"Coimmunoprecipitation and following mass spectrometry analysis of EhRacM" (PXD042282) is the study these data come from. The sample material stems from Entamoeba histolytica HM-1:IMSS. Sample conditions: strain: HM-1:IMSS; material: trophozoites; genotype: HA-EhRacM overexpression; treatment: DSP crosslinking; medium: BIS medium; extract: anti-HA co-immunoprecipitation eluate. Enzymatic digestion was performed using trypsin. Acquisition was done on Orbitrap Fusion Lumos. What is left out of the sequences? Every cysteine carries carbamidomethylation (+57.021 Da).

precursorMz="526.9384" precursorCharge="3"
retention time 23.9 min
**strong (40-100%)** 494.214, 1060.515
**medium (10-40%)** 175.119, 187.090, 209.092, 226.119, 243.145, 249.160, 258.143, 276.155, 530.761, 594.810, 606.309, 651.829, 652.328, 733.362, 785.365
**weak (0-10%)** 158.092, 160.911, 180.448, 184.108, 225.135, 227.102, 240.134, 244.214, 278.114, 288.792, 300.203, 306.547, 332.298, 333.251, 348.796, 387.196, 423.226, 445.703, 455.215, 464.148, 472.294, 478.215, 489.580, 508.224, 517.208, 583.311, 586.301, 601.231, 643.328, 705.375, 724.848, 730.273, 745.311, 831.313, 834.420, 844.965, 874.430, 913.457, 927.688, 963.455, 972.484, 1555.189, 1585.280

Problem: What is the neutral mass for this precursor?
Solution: It is 1577.793 Da, since (m/z − 1.00728) × 3 gives that value.

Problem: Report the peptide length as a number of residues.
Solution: The peptide has 13 residues.

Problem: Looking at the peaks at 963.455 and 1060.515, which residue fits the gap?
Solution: With a residue mass of 97.053, proline (P) matches the gap of 97.060.

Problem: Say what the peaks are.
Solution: y2 (276.155), y4 (478.215), y5 (606.309), y6 (705.375), y7 (834.420), y8 (963.455), y9 (1060.515), y9(2+) (530.761), y11(2+) (651.829), y12(2+) (733.362), b7 (874.430), b11(2+) (652.328), y2-H2O (258.143), y3-H2O(2+) (187.090), y12-NH3(2+) (724.848), b10-NH3(2+) (586.301), b11-H2O(2+) (643.328), a2 (249.160), internal-PE-H2O (209.092), internal-PE (227.102), internal-NK (243.145), internal-YN (278.114), internal-PEEV (455.215), internal-PEEVK (583.311)

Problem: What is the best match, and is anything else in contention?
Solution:
  LYNKPEEVKSDEK	confident